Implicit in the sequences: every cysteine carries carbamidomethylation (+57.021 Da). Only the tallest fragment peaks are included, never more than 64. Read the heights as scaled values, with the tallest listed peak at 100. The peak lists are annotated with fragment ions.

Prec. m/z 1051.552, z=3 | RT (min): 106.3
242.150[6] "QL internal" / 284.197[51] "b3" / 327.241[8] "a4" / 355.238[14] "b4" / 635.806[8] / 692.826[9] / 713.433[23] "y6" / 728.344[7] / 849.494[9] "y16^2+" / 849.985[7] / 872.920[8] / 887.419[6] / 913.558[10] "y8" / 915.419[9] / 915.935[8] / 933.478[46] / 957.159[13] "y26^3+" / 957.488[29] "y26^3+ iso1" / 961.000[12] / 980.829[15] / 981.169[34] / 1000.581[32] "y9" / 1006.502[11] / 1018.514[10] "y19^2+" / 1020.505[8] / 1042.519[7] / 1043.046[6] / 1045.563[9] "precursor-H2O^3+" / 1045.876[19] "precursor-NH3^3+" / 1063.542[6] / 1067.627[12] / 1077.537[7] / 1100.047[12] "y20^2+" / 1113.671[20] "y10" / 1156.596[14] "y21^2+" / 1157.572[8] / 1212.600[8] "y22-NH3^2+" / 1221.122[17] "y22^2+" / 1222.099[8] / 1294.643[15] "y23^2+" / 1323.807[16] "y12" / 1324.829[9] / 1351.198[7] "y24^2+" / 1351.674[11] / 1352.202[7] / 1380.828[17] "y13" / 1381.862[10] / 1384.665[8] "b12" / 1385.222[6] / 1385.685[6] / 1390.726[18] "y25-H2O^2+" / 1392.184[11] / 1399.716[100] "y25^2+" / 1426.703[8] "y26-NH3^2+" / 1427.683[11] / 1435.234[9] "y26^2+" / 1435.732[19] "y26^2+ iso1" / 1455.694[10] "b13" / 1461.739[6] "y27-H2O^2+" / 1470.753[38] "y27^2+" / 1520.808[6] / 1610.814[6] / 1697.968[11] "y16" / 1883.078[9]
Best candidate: LVAAPLFELYDNAPGYGPIISSLPQLLSR + a calcium ion in place of two protons (+37.947 Da) (site open)
Conf.: 0.90
Protein: Cleavage and polyadenylation specificity factor subunit 5 (NUDT21, O43809)
Taxon: Homo sapiens
Observed mass: 3151.634 Da

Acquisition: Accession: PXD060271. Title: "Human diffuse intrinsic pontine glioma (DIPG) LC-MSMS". Species sampled: Homo sapiens. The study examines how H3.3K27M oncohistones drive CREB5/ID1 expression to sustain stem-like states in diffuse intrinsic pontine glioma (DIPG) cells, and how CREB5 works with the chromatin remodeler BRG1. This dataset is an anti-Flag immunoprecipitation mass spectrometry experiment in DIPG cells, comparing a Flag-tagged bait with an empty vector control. Proteolytic enzyme: trypsin. For these measurements the instrument was Q Exactive HF and fragmentation was done by HCD.